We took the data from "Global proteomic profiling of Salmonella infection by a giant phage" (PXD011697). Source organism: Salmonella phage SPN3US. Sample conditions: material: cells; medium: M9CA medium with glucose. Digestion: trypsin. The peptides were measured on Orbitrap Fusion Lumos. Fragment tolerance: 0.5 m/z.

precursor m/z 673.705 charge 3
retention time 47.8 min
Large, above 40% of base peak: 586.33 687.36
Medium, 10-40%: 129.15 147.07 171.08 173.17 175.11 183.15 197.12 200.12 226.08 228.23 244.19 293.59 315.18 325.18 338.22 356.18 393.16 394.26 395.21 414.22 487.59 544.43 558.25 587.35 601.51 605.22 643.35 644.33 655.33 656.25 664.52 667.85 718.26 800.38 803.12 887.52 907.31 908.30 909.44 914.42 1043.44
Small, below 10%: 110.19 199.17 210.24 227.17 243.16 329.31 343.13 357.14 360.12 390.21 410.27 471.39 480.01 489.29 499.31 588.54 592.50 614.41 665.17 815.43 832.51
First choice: QVQHELKLENITPVQSR (firm)
PTMs: none
Molecular formula: C87H147N27O28
Calculated mass: 2018.0909 Da
Explained intensity: 39%
Bond coverage: 10 of 16
Precursor neutral mass: 2018.093 Da
What each peak is: 175.11 = y1, 390.21 = y3, 489.29 = y4, 586.33 = y5, 687.36 = y6, 800.38 = y7, 914.42 = y8, 1043.44 = y9, 832.51 = y14++, 228.23 = b2, 356.18 = b3, 815.43 = b14++, 338.22 = b3-H2O, 605.22 = b5-NH3, 200.12 = a2, 667.85 = prec-H2O+++, 110.19 = immonium H, 587.35 = y5 iso1